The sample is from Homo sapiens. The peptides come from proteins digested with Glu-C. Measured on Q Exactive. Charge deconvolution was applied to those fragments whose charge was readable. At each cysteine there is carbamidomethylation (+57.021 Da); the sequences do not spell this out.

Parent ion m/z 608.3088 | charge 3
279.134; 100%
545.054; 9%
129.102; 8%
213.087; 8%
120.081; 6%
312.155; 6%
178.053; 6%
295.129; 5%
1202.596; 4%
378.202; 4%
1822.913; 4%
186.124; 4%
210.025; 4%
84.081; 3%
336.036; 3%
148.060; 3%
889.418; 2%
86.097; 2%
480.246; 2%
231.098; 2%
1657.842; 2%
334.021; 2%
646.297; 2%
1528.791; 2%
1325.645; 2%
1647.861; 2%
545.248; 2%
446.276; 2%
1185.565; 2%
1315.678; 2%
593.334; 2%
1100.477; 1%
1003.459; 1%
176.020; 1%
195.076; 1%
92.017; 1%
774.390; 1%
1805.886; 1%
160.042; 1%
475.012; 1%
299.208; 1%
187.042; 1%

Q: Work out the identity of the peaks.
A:
* 84.08 = Imm-K-NH3
* 86.10 = Imm-L/I
* 120.08 = Imm-F
* 148.06 = y1+
* 295.13 = y2+
* 480.25 = y4+
* 545.25 = b5+
* 593.33 = y5+
* 646.30 = b6+
* 774.39 = b7+
* 889.42 = b8+
* 1003.46 = b9+
* 1100.48 = b10-NH3+
* 1528.79 = b14+
* 1657.84 = b15-H2O+
* 1822.91 = parent+

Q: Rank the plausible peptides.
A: GERAMTKDNNLLGKFE, 99%

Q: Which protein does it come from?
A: Heat shock cognate 71 kDa protein (HSPA8, P11142), residues 445 to 460.

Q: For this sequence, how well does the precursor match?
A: m/z (calc) = 608.3087; error = +0.1 ppm.

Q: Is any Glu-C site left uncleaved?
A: 1, after E2.